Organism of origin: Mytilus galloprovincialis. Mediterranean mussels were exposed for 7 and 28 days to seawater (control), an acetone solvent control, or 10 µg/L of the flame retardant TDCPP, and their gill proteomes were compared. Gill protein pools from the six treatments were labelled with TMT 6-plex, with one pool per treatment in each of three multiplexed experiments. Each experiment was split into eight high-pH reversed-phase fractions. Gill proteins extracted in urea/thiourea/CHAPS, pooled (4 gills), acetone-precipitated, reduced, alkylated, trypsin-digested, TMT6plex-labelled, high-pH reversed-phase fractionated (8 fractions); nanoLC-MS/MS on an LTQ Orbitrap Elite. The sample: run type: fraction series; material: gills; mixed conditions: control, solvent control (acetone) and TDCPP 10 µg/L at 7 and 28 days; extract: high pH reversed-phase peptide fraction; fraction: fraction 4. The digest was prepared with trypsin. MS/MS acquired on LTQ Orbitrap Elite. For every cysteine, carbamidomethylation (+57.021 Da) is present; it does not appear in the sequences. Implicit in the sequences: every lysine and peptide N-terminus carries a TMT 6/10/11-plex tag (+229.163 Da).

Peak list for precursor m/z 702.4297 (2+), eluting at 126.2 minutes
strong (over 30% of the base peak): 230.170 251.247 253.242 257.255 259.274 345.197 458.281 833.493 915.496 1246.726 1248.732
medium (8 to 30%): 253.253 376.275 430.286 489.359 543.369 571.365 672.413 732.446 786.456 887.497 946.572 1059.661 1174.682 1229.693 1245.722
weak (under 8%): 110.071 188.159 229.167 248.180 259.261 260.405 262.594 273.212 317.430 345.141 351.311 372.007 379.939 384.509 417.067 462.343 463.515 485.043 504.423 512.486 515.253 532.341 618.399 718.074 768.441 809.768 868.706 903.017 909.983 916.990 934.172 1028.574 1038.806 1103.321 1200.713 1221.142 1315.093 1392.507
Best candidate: DILTNEIK (confidence 0.50); or IDLTNEIK (confidence 0.20); or something unlisted (confidence 0.30)
Measured neutral mass: 1402.845 Da
Marked peaks (first sequence): [(230.170, "tag ion"), (345.141, "internal-TNE"), (345.197, "b1"), (376.275, "y1"), (430.286, "a2"), (458.281, "b2"), (489.359, "y2"), (543.369, "a3"), (571.365, "b3"), (618.399, "y3"), (672.413, "b4"), (732.446, "y4"), (768.441, "b5-H2O"), (786.456, "b5"), (833.493, "y5"), (887.497, "a6"), (915.496, "b6"), (946.572, "y6"), (1028.574, "b7"), (1059.661, "y7")]